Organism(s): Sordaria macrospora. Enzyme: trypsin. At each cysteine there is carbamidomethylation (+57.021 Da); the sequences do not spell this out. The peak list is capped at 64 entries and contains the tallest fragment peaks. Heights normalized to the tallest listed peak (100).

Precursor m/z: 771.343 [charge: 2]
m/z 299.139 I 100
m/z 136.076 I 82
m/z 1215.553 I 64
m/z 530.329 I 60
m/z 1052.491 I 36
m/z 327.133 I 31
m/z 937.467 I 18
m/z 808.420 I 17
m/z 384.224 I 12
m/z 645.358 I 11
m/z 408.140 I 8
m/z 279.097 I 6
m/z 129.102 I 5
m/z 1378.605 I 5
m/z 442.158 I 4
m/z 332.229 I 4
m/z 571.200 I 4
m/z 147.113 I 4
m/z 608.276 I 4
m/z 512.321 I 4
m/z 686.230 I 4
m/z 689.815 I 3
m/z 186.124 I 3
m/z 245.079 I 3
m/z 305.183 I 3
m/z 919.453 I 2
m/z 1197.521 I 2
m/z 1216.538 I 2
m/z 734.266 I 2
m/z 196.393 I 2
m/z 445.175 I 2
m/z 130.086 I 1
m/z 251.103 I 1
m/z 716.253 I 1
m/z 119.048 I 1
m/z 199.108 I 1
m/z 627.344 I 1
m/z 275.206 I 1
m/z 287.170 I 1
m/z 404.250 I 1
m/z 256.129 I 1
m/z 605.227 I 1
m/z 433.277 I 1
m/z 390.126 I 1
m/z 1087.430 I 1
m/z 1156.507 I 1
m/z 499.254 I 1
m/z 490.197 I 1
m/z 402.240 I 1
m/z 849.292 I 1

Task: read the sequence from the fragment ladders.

The precursor at m/z 771.343 with charge 2+ has a neutral mass of 1540.671 Da.

y ladder, starting at 19.018 for water plus a proton, read from the C-terminus:
y1 147.113: +128.095 = K
y2 275.206: +128.093 = K
y3 332.229: +57.023 = G
y4 433.277: +101.048 = T
y5 530.329: +97.052 = P
y6 645.358: +115.029 = D
y7 808.420: +163.062 = Y
y8 937.467: +129.047 = E
y9 1052.491: +115.024 = D
y10 1215.553: +163.062 = Y
y11 1378.605: +163.052 = Y
From the last y ion up to MH+: 163.07 = Y

b series | from N-terminus | start H+ (1.007):
b2 327.133: +326.126 = perhaps Y + Y
b3 490.197: +163.064 = Y
b4 605.227: +115.030 = D
b5 734.266: +129.039 = E

The match is the peptide YYYDEYDPTGKK. Its calculated mass is 1540.672 Da.

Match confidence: firm, 99%
Peak identities:
- 299.139: a2
- 136.076: Y immonium
- 1215.553: y10
- 530.329: y5
- 1052.491: y9
- 327.133: b2
- 937.467: y8
- 808.420: y7
- 384.224: internal PTGK
- 645.358: y6
- 408.140: internal YDE
- 279.097: internal YD
- 129.102: y1-H2O
- 1378.605: y11
- 442.158: internal YYD
- 332.229: y3
- 571.200: internal YYDE
- 147.113: y1
- 608.276: y10^2
- 512.321: y5-H2O
- 689.815: y11^2
- 186.124: internal GK
- 245.079: internal DE
- 919.453: y8-H2O
- 734.266: b5
- 130.086: y1-NH3
- 251.103: internal YD-CO
- 716.253: b5-H2O
- 199.108: internal PT
- 627.344: y6-H2O
- 275.206: y2
- 287.170: internal TGK
- 256.129: internal PTG
- 605.227: b4
- 433.277: y4
- 490.197: b3